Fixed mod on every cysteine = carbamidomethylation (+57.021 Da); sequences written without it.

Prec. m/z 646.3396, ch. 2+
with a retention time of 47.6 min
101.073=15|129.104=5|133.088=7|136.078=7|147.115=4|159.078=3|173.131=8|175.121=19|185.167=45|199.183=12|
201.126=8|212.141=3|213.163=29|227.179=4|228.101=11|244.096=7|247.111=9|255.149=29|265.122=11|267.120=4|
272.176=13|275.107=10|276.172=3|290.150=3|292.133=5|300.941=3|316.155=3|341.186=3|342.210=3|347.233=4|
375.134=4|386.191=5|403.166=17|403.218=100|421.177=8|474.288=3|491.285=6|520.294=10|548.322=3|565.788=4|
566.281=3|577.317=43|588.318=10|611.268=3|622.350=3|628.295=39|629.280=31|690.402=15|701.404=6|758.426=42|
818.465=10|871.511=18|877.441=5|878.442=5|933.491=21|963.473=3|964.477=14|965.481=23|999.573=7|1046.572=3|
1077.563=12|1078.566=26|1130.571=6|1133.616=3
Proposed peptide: EYQIGLNAIDR
Confidence: probable
Formula: C56H90N16O19; Mass error: +6.1 ppm; Backbone bonds with an ion: 7 of 10; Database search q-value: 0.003; Order not fixed by the main ion series: E1-Y2, N7-I9
Explained peaks: 101.07 = Q immonium; 136.08 = Y immonium; 175.12 = y1; 265.12 = a2; 275.11 = b2-H2O; 290.15 = y2; 403.17 = b3-H2O; 421.18 = b3; 491.29 = y9-H2O^2; 588.32 = y5; 701.40 = y6; 758.43 = y7; 871.51 = y8; 999.57 = y9

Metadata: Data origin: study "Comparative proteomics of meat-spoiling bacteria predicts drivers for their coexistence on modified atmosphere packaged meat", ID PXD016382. Sample details: material: bacterial cells; medium: meat simulation medium; time: exponential growth phase. Cleavage enzyme: trypsin. Which instrument and fragmentation? Q Exactive HF-X and HCD.